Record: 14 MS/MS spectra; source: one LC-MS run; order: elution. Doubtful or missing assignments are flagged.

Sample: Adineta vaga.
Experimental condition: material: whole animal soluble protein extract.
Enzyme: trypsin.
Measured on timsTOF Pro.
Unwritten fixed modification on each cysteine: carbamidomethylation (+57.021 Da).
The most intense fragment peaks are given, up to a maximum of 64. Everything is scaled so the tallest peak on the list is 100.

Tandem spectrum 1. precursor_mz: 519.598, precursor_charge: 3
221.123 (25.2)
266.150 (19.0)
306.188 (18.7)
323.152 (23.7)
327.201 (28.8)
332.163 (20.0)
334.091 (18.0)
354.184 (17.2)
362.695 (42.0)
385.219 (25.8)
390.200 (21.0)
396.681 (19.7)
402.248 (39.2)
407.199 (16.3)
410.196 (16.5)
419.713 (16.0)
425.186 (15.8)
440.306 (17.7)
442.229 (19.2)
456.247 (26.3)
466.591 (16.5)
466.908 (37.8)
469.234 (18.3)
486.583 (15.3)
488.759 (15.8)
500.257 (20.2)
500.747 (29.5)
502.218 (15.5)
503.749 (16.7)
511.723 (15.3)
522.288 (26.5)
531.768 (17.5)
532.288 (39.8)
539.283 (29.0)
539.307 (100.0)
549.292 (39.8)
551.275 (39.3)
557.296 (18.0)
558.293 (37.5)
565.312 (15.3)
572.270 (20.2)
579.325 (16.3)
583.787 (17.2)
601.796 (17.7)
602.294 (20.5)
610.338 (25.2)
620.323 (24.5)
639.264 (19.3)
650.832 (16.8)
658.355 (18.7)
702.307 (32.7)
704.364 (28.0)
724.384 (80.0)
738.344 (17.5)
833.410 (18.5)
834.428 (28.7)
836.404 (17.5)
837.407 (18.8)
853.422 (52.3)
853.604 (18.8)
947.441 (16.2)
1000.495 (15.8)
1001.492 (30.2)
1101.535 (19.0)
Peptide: T(-h2o)GTITTFENAHNLR 45%; else TGT(-h2o)ITTFENAHNLR 40%
The doubt is over which residue is modified.
Precursor neutral mass: 1555.772 Da
Explained peaks under the best match: y3 402.248, y4 539.307, y5 610.338, y6 724.384, y6++ 362.695, y7 853.422, y8 1000.495, y8++ 500.747, y9 1101.535, y9++ 551.275, y10++ 601.796, b5 456.247, b6 557.296, b7 704.364, b8 833.410, b9 947.441, y3-NH3 385.219, y4-NH3 522.288, y6-NH3++ 354.184, y7-NH3 836.404, b6-H2O 539.283, y10++ M+1 602.294, y7-NH3 M+1 837.407

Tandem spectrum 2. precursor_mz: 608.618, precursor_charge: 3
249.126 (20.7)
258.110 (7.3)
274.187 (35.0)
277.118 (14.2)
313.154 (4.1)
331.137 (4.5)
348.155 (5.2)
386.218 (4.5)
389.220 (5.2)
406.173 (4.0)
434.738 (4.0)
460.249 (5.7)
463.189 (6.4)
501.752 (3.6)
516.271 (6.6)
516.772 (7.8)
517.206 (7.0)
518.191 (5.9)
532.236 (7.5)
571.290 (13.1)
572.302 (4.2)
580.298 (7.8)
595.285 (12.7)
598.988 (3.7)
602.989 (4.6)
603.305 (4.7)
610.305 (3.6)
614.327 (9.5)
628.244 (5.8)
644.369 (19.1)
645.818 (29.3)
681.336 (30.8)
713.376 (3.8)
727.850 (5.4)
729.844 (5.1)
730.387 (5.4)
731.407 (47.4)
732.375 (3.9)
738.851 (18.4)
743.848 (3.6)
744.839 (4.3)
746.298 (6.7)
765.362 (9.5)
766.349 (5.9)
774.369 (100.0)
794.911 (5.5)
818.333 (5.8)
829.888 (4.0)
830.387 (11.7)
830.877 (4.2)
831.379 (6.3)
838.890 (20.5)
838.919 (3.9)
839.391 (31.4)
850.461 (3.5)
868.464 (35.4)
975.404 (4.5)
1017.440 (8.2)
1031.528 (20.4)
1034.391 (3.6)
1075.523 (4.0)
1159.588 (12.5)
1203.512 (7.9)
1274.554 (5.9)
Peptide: FEADAMQYHGE(me)ISGVR 75%; else FEADAMQYHGEISGVR(me) 5%
The doubt is over which residue is modified.
Precursor neutral mass: 1822.832 Da
Explained peaks under the best match: y2 274.187, y7 731.407, y8 868.464, y8++ 434.738, y9 1031.528, y9++ 516.271, y10 1159.588, y10++ 580.298, y11++ 645.818, y12++ 681.336, y13++ 738.851, y14++ 774.369, y15++ 838.890, b2 277.118, b3 348.155, y8-H2O 850.461, y10-H2O++ 571.290, y13-H2O++ 729.844, y14-H2O++ 765.362, y15-H2O++ 829.888, a2 249.126, internal-ADA 258.110, y9++ M+1 516.772, y15++ M+1 839.391

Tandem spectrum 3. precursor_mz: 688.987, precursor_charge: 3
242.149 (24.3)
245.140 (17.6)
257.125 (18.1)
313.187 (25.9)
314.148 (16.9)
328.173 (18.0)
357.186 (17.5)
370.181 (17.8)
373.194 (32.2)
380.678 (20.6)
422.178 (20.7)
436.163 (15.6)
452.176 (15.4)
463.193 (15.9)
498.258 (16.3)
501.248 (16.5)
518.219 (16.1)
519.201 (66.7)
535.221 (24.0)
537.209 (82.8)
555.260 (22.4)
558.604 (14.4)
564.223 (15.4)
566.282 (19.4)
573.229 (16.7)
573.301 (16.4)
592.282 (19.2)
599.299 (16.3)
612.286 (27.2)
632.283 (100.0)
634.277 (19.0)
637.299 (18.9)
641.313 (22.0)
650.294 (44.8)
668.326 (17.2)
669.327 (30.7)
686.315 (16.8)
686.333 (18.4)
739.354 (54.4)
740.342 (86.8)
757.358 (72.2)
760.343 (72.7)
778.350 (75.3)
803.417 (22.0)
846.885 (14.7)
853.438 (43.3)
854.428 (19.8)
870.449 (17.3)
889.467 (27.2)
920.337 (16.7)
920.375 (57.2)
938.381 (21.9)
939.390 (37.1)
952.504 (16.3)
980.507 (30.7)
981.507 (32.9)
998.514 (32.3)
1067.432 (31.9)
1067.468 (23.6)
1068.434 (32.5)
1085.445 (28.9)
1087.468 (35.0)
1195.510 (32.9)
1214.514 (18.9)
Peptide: unassigned
Precursor neutral mass: 2063.939 Da

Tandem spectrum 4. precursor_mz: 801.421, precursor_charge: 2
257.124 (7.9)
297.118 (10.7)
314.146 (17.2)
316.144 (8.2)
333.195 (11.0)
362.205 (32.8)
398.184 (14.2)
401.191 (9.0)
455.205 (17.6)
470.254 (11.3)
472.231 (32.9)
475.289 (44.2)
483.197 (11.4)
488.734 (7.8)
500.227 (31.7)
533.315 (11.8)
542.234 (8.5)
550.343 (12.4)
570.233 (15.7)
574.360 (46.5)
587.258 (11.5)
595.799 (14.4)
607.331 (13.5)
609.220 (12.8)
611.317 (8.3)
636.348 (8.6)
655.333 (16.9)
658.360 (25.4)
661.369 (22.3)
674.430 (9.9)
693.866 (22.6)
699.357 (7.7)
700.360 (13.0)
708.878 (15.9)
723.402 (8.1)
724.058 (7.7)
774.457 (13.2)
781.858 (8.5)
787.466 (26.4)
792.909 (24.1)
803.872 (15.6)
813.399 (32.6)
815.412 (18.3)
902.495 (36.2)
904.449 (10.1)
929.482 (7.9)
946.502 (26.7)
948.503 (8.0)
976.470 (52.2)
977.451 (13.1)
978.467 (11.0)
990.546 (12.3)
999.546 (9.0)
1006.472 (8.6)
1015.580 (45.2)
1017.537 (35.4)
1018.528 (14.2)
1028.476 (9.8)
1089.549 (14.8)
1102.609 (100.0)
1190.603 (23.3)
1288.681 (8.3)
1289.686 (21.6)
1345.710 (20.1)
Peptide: ANAGWSLDNVVLTNK 75%
Precursor neutral mass: 1600.827 Da
Explained peaks: y3 362.205, y4 475.289, y5 574.360, y7 787.466, y8 902.495, y9 1015.580, y10 1102.609, y11 1288.681, y12 1345.710, y13++ 708.878, b3 257.124, b4 314.146, b5 500.227, b6 587.258, b10 1028.476, y13-NH3++ 700.360, b4-NH3 297.118, b5-NH3 483.197, b6-NH3 570.233, a5 472.231, parent-NH3++ 792.909

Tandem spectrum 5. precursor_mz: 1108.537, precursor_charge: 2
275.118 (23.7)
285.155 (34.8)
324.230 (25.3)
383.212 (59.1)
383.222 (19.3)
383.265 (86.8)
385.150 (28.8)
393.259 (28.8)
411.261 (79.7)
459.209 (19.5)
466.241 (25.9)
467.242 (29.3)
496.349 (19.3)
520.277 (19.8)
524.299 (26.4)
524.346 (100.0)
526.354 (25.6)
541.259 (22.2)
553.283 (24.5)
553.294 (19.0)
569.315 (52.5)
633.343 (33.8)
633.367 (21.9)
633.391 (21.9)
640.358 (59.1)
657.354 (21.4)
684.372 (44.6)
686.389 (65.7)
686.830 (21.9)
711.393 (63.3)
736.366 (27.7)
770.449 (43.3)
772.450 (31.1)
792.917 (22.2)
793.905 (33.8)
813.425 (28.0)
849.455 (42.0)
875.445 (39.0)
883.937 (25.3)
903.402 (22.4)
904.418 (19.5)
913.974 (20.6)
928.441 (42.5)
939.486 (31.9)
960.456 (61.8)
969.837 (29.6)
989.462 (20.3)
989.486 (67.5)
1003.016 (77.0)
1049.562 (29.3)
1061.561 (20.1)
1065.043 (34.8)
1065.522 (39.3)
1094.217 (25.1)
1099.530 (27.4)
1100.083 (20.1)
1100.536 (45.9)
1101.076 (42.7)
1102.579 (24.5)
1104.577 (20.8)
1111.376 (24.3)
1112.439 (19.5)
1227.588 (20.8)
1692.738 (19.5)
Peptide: SPLIICEDADLDQAAQVAHK with a sodium ion in place of a proton (+21.982 Da) (unlocalised) 35%
Precursor neutral mass: 2215.059 Da
Explained peaks: y9 989.486, y10 1102.579, y15 1692.738, y16++ 903.402, b4 411.261, b5 524.346, b6 684.372, b7 813.425, b8 928.441, b11 1227.588, a4 383.265, a5 496.349, parent-H2O++ 1099.530, internal-PLI 324.230

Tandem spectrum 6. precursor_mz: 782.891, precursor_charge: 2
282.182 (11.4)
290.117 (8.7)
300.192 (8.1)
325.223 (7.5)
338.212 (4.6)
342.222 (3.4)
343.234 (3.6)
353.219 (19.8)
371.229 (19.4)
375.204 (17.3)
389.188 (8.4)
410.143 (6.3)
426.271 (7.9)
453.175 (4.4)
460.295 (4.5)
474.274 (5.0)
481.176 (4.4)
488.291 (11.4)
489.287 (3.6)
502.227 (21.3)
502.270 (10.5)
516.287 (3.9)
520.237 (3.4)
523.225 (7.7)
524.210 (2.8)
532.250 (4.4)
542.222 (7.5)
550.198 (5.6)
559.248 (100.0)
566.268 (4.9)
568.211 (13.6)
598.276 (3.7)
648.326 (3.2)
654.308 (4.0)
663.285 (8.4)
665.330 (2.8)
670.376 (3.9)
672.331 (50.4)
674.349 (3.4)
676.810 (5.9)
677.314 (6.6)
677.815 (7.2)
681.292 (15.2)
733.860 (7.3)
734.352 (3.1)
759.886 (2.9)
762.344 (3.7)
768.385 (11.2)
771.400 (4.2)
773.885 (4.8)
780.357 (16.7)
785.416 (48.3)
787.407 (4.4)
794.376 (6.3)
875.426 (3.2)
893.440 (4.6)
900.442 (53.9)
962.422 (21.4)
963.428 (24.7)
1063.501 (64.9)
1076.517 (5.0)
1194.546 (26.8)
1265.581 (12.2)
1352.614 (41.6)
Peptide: VISAMYDLIGET(-h2o)DR 45%; else VISAMYDLIGETD(-h2o)R 25%; else VISAMYDLIGE(-h2o)TDR 20%
The doubt is over which residue is modified.
Precursor neutral mass: 1563.767 Da
Explained peaks under the best match: y4 502.227, y5 559.248, y6 672.331, y7 785.416, y8 900.442, y9 1063.501, y9++ 532.250, y10 1194.546, y11 1265.581, y12 1352.614, y12++ 676.810, b3 300.192, b4 371.229, b5 502.270, b6 665.330, b7 780.357, b8 893.440, y5-NH3 542.222, y7-NH3 768.385, b3-H2O 282.182, b4-H2O 353.219, b7-H2O 762.344, b8-H2O 875.426, a4 343.234, a5 474.274, parent-H2O++ 773.885, internal-SAM 290.117, internal-AMYD 481.176, internal-MYDL 523.225, y12++ M+1 677.314, y12++ M+2 677.815

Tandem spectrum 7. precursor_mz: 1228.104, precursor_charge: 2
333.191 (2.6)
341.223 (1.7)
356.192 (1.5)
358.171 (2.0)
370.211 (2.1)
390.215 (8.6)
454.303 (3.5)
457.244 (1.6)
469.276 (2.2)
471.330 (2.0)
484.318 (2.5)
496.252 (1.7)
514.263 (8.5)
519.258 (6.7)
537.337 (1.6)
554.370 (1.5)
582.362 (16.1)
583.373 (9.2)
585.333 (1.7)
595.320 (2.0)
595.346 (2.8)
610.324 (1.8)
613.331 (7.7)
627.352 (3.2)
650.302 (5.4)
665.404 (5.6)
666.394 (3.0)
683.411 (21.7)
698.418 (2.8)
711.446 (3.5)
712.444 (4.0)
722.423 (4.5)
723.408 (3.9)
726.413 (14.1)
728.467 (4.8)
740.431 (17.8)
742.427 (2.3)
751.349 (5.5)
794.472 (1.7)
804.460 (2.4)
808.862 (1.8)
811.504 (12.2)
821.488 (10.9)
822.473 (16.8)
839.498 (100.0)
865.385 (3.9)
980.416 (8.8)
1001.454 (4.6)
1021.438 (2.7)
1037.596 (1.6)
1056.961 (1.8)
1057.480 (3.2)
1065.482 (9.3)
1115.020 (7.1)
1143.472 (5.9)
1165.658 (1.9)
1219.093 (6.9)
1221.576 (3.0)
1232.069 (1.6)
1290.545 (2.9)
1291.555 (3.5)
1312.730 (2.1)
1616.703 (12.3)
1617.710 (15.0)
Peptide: unidentified
Precursor neutral mass: 2454.193 Da

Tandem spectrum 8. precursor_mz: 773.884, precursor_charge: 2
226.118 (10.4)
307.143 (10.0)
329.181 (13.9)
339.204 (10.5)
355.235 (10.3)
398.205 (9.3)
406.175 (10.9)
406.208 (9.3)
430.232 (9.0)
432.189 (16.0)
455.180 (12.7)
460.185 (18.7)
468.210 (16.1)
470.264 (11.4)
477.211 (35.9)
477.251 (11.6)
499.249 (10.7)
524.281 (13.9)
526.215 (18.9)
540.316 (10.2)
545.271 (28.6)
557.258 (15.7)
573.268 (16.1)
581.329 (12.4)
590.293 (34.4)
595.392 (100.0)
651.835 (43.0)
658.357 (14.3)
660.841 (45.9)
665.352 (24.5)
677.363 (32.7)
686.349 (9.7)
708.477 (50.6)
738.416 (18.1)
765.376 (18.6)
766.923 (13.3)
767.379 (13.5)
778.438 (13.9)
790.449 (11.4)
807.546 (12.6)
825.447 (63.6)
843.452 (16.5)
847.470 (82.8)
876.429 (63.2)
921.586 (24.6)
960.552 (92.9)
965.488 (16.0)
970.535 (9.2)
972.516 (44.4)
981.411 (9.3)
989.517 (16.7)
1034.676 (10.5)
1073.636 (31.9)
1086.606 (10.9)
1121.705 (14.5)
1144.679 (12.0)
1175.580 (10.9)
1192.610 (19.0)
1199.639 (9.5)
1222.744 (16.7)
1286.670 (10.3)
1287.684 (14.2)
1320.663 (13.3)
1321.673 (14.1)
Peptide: EIQDALPDISWMK as its M+1 isotope 65%
Precursor neutral mass: 1545.753 Da (M+1 peak)
Explained peaks: y7 876.429, y8 989.517, y10 1175.580, b5 557.258, b4-H2O 468.210

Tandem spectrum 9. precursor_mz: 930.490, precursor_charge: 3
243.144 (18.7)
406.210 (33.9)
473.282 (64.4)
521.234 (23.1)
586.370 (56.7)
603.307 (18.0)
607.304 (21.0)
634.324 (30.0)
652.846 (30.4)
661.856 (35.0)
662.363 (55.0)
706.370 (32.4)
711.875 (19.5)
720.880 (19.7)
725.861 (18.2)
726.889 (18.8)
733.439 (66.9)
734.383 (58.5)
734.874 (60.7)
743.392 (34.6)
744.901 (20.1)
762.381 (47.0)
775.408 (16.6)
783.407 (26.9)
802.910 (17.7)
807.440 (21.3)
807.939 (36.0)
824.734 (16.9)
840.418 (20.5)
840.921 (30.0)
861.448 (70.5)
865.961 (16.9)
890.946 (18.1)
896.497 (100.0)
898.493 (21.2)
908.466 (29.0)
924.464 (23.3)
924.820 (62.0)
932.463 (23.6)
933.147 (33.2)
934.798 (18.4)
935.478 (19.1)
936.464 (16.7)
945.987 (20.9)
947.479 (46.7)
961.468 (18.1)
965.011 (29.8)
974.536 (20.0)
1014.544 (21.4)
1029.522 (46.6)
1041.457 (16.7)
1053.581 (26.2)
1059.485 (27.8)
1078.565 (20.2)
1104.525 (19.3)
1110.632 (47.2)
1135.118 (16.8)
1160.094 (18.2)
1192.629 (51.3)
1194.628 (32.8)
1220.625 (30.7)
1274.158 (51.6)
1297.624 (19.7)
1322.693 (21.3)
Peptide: NKYDLQVLTDKYPDTLFFLGVAAR as its M+2 isotope 90%
Chemical formula: C130H199N31O37; Share of listed intensity explained: 29%; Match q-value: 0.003; Precursor neutral mass: 2788.448 Da (M+2 peak)
Explained peaks: y5 473.282, y6 586.370, y7 733.439, b2 243.144, b3 406.210, b4 521.234, b5 634.324, b6 762.381, b7 861.448, b8 974.536, y11-NH3 1192.629, y13-NH3++ 726.889, b16-NH3++ 945.987, a6 734.383

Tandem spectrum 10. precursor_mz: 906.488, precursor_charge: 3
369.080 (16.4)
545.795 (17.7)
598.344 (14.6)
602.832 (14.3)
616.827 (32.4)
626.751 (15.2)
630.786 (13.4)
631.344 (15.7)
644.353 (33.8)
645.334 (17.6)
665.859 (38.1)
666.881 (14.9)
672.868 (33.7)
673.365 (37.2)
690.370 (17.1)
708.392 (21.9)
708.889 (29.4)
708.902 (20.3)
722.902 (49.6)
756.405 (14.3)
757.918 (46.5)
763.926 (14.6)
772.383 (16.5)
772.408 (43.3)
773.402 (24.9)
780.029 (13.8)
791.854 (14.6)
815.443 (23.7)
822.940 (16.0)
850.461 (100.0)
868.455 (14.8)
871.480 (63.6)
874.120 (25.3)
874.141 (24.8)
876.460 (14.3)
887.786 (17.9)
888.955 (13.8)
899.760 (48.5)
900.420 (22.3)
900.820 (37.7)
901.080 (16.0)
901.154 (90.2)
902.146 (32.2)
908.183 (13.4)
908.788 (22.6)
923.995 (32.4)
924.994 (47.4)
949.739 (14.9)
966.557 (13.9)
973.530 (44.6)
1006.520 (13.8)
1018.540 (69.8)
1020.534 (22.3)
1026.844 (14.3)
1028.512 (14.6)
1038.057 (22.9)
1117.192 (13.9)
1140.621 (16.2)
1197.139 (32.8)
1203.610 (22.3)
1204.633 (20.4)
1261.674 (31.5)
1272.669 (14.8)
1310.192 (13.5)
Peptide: VPQN(deam)GIRPPGIEALANAFVQNQNLR 75%
Precursor neutral mass: 2716.442 Da
Explained peaks: y5 644.353, y6 772.408, y7 871.480, y8 1018.540, y10 1203.610, y22++ 1197.139, b13++ 665.859, b15++ 757.918, b17++ 850.461, b18++ 923.995, b19++ 973.530, parent-NH3+++ 900.820, parent-NH3+++ M+1 901.154

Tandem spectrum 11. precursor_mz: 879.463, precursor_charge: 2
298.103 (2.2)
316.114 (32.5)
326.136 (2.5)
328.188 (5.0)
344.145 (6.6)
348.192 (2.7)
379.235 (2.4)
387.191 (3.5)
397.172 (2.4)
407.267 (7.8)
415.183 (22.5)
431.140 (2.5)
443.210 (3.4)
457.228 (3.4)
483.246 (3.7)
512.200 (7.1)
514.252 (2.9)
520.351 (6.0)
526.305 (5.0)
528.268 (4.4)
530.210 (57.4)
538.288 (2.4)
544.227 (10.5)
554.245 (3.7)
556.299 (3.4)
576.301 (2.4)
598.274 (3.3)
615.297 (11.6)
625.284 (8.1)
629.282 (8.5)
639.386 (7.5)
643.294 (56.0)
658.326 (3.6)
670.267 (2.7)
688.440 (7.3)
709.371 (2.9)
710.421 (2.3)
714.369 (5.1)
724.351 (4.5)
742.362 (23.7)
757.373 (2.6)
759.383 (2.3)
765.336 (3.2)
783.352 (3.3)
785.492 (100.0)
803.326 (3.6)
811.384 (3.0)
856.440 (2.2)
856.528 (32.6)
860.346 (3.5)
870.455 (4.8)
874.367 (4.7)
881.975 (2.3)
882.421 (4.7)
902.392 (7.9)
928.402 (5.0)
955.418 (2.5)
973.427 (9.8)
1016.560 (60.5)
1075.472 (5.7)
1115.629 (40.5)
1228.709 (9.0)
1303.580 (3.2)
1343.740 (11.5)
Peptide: no reliable match
Precursor neutral mass: 1756.911 Da

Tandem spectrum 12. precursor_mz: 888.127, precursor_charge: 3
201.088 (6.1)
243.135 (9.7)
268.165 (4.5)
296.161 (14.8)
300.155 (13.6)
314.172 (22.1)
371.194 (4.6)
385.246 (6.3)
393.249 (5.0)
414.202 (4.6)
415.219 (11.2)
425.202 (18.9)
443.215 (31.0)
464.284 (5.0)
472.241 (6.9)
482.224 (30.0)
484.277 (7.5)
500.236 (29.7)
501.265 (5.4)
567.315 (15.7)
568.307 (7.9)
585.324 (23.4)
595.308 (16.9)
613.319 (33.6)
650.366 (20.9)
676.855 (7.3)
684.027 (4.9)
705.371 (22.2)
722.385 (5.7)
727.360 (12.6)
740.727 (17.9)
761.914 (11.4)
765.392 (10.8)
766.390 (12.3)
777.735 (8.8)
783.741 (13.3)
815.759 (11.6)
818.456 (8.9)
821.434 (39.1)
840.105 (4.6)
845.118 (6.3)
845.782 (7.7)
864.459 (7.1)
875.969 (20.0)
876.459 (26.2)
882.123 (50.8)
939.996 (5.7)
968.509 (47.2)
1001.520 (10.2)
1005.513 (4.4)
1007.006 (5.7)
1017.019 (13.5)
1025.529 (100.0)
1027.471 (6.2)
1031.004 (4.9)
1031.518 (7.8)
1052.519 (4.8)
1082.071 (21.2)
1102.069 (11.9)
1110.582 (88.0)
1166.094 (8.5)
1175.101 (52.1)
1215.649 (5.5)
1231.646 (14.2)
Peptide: no peptide assigned
Precursor neutral mass: 2661.359 Da

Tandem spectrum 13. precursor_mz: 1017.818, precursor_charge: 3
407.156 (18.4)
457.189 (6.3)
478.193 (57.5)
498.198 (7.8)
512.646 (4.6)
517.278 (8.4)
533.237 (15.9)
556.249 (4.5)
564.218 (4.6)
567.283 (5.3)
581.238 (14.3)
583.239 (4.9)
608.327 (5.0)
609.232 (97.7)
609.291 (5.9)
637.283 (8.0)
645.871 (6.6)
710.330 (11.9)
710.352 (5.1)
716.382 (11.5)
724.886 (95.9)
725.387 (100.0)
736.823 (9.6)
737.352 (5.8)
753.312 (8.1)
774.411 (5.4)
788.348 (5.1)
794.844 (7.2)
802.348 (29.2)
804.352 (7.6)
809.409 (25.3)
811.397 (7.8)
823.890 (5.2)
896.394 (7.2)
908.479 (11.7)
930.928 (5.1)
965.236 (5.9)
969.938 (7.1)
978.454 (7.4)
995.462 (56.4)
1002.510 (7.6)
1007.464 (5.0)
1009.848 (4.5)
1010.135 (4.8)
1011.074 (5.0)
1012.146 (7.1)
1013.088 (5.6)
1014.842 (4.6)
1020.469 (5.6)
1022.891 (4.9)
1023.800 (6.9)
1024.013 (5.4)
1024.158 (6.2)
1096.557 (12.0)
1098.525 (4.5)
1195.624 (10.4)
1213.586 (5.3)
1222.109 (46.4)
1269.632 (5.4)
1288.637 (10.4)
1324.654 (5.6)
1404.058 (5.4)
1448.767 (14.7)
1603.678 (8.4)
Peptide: DYQAMPGGDLPNMNVPGVVSTVVTDSP(ox)FK 35%
Precursor neutral mass: 3050.432 Da
Explained peaks: y5 609.291, y6 710.330, y7 809.409, y8 908.479, y10 1096.557, y11 1195.624, y14 1448.767, y14++ 724.886, y15++ 774.411, y19++ 1002.510, y24++ 1222.109, b3 407.156, b4 478.193, b5 609.232, b15 1603.678, y14-NH3++ 716.382, y24-NH3++ 1213.586, a5 581.238, parent-NH3+++ 1012.146, internal-PNMN 457.189, y14++ M+1 725.387

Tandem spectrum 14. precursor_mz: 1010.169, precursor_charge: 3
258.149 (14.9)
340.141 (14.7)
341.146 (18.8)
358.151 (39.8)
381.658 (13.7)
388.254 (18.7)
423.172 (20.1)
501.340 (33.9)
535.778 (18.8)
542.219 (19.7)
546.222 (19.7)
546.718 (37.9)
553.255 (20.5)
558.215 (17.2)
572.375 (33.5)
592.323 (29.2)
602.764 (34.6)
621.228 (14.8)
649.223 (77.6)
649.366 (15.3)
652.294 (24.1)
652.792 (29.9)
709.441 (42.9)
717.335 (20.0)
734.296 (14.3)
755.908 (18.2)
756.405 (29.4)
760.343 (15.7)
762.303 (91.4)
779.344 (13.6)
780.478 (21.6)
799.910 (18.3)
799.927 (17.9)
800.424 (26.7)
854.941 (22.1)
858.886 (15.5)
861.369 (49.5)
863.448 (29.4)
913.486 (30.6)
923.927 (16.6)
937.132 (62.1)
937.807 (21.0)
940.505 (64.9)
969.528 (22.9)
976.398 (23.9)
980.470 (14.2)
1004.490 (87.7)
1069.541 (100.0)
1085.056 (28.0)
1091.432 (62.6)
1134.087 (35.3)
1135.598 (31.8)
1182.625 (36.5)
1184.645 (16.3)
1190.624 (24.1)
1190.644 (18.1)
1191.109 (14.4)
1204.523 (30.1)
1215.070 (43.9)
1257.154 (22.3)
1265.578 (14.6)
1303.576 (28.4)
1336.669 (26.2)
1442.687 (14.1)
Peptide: GYHCMIVDDLVQSGGTIIECAHALLQK 99%
Chemical formula: C130H210N36O41S3; Share of listed intensity explained: 67%; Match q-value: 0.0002; Precursor neutral mass: 3027.485 Da; Termini: one end was not made by the enzyme
Explained peaks: y3 388.254, y4 501.340, y5 572.375, y6 709.441, y7 780.478, y8 940.505, y9 1069.541, y10 1182.625, y14++ 755.908, y16++ 863.448, y18++ 969.528, y21++ 1134.087, y22++ 1190.624, b3 358.151, b5 649.223, b6 762.303, b6++ 381.658, b7 861.369, b8 976.398, b9 1091.432, b9++ 546.222, b10 1204.523, b10++ 602.764, b11 1303.576, b11++ 652.294, b17++ 923.927, b18++ 980.470, y2-NH3 258.149, y16-NH3++ 854.941, b3-H2O 340.141, b14-H2O++ 779.344, b16-NH3++ 858.886, a5 621.228, parent-NH3+++ 1004.490, internal-HCMI 542.219, b11++ M+1 652.792, y14++ M+1 756.405